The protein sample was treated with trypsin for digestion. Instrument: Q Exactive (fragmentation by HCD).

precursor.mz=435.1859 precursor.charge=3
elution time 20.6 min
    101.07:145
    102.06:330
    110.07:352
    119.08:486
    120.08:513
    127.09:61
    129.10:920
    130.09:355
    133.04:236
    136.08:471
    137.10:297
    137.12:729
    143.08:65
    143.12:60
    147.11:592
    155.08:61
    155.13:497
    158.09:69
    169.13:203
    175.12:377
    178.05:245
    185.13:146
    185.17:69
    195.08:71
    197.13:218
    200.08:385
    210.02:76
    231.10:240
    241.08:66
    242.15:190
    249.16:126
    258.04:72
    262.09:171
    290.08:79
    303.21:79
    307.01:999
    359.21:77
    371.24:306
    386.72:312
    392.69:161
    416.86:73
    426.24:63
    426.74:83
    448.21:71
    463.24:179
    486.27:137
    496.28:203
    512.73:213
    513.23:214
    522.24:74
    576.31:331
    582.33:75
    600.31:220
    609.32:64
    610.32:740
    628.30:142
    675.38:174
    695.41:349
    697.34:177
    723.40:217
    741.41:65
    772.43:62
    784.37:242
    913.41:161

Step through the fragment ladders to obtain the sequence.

At charge 3+, a precursor m/z of 435.1859 gives a neutral mass of 1302.536 Da.

y series from the C-terminal end, starting value H2O + H+ (19.018):
y1 175.12: +156.10 = R
y2 303.21: +128.09 = K
y3 463.24: +160.03 = C(+57.02)
y4 610.32: +147.08 = F
y5 697.34: +87.02 = S
y6 784.37: +87.03 = S
y7 913.41: +129.04 = E
From: last y ion; to: whole peptide (MH+); difference: 390.13 = a gap that this step does not resolve

Sequence with mass gaps: [390.13 Da]ESSFC[Carbamidomethyl]KR.

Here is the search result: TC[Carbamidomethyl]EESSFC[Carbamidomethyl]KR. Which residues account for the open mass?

390.13 = TC[Carbamidomethyl]E (calculated 390.121)
Calculated mass 1302.533 Da; observed 1302.536 Da.

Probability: 0.99
Interpreted peaks: 610.32 y4; 120.08 imm. F; 175.12 y1; 102.06 imm. E; 784.37 y6; 133.04 imm. C(cam); 513.23 y8-NH3++; 512.73 y8-H2O++; 463.24 y3; 697.34 y5; 262.09 b2; 913.41 y7; 392.69 y6++; 303.21 y2; 448.21 y7-H2O++; 158.09 y1-NH3